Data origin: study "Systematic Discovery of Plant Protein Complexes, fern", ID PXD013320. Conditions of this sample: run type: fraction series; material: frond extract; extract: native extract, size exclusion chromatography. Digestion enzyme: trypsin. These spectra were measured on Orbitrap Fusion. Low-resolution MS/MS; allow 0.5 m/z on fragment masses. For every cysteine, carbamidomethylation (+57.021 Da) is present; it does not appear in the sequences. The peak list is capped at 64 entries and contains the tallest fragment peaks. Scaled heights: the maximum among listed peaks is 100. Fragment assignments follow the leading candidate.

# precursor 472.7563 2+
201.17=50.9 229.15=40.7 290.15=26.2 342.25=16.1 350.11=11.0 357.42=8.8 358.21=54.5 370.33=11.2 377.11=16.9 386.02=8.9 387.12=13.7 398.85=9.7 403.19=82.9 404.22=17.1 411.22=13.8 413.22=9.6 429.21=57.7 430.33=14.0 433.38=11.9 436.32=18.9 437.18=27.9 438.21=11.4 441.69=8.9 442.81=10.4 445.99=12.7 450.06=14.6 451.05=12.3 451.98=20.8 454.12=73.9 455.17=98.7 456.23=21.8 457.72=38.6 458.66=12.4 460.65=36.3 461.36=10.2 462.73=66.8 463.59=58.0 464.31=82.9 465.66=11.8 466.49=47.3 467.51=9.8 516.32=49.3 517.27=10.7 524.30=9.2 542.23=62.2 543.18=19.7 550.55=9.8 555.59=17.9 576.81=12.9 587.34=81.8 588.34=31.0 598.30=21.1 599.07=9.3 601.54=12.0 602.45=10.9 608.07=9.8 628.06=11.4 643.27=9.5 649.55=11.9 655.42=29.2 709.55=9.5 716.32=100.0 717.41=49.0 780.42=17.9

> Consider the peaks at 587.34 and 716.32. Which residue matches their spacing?
Taking the difference yields 128.98, in agreement with glutamate (E), residue mass 129.04.

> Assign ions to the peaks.
201.17 = a2, 229.15 = b2, 290.15 = y2, 358.21 = b3, 403.19 = y3, 404.22 = y3 13C, 411.22 = b4-H2O, 429.21 = b4, 430.33 = b4 13C, 516.32 = y4, 517.27 = y4 13C, 524.30 = b5-H2O, 542.23 = b5, 543.18 = b5 13C, 587.34 = y5, 588.34 = y5 13C, 655.42 = b6, 716.32 = y6, 717.41 = y6 13C

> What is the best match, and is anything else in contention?
DLEALIDR
How sure: very strong